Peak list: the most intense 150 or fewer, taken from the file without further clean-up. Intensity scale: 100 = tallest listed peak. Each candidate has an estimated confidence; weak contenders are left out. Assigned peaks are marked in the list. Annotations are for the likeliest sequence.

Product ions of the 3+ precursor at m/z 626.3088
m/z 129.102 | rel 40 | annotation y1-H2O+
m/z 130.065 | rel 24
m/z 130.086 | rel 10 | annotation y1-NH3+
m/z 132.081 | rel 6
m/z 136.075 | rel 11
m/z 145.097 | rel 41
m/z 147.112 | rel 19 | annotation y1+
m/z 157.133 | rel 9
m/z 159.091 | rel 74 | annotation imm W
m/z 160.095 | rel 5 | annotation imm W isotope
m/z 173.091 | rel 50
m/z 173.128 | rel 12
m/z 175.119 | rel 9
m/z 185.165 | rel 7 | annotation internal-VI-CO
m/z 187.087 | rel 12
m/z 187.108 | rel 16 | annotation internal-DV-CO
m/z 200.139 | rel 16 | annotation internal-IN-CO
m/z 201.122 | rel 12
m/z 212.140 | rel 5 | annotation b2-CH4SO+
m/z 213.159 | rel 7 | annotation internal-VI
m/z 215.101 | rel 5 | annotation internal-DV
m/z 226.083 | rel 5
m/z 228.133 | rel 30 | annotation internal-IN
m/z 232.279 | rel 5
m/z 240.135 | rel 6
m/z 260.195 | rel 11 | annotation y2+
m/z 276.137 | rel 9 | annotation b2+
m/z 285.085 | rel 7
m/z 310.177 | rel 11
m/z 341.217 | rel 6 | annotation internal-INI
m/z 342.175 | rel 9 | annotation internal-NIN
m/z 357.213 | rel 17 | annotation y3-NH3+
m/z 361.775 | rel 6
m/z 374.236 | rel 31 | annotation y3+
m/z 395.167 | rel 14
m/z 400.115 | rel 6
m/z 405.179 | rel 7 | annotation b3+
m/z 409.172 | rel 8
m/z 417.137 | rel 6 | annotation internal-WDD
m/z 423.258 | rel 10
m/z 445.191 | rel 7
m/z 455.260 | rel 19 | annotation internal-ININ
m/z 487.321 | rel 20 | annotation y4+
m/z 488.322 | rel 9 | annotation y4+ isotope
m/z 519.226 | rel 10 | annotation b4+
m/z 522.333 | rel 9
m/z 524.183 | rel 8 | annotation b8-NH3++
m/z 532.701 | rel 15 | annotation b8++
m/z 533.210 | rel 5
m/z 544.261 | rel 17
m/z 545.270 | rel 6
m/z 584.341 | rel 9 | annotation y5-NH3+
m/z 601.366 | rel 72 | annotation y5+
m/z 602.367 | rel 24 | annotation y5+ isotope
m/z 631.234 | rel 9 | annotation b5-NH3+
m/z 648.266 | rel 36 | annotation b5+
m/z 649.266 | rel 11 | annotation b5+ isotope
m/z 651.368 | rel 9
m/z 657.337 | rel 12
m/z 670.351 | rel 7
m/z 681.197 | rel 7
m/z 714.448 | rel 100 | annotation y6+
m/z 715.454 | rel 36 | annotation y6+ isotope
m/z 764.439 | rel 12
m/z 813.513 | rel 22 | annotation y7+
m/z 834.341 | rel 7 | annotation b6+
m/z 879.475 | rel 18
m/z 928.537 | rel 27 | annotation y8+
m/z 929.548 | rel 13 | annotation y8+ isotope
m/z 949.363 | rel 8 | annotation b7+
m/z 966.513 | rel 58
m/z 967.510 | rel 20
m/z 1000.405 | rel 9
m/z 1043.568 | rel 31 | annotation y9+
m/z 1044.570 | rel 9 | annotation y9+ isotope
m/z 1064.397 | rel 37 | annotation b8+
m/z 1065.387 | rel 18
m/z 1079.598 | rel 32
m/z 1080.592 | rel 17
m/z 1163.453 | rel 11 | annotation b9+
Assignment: M(ox)KENEWDDVININLK
Confidence: secure, 99%
Next best: -
PTMs: oxidation on M1
Elemental formula: C81H129N21O28S
Theoretical neutral mass: 1875.9037 Da
Precursor mass error: +0.5 ppm
Share of listed intensity explained: 62%
Bond coverage: 13 of 14
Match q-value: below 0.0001
Protein's organism: Bacillus atrophaeus
Looks chimeric with: TALSDIEVIYK (2+), giving b2+ 173.091, y2+ 310.177, y3+ 423.258, y5+ 651.368, y7+ 879.475, y8+ 966.513, y9+ 1079.598

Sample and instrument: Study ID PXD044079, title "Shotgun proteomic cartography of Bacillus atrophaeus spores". The biological material was derived from Bacillus atrophaeus ATCC 9372. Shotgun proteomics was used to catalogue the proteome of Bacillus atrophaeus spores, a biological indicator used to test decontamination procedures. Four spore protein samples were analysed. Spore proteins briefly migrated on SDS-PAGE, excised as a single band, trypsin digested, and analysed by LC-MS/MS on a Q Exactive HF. Recorded for this sample: strain: ATCC 9372; material: spores; extract: SDS-PAGE single band, trypsin digest. Proteins were proteolysed with trypsin. The mass spectrometer was Q Exactive HF.